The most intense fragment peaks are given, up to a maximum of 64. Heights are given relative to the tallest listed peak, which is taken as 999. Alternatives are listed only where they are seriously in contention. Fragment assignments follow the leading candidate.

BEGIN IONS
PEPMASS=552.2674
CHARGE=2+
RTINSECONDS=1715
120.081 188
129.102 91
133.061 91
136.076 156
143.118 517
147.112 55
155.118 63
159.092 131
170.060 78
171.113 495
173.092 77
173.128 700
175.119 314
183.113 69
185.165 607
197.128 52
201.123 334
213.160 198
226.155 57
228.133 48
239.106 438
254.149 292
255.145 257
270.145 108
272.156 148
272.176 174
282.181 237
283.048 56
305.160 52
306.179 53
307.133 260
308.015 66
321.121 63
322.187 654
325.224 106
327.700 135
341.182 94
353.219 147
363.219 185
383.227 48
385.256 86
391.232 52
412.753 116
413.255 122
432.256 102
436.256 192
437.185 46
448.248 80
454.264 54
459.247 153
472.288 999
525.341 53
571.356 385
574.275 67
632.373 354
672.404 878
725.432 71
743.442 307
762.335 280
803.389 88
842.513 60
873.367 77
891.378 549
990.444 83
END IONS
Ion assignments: 175.119 = y1 | 459.247 = y3 | 574.275 = y4 | 762.335 = y6 | 891.378 = y7 | 990.444 = y8 | 213.160 = b2 | 873.367 = y7-H2O | 437.185 = y7-H2O^2 | 185.165 = a2 | 120.081 = immonium F
Proposed peptides: {"LVEGMDFHR": "confident, 98%"}
PTMs: none; Explained intensity: 19%; Bond coverage: 6 of 8; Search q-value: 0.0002; Termini: one end was not made by the enzyme; Residues the ladder does not order: G4-M5, F7-H8

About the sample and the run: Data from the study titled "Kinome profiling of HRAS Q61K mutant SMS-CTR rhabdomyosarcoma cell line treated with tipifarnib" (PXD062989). The specimen is from Homo sapiens. Study of adaptive kinome responses to the farnesyltransferase inhibitor tipifarnib in an HRAS Q61K mutant fusion-negative rhabdomyosarcoma cell line. Cells were exposed to 100 nM tipifarnib for 24 or 48 hours, and active kinases were captured by multiplexed kinase inhibitor beads for LC-MS profiling. The sample: strain: SMS-CTR; material: rhabdomyosarcoma cell line; genotype: HRAS Q61K mutant; extract: multiplexed kinase inhibitor bead enrichment. Digestion: trypsin. Acquisition: HCD on Q Exactive HF.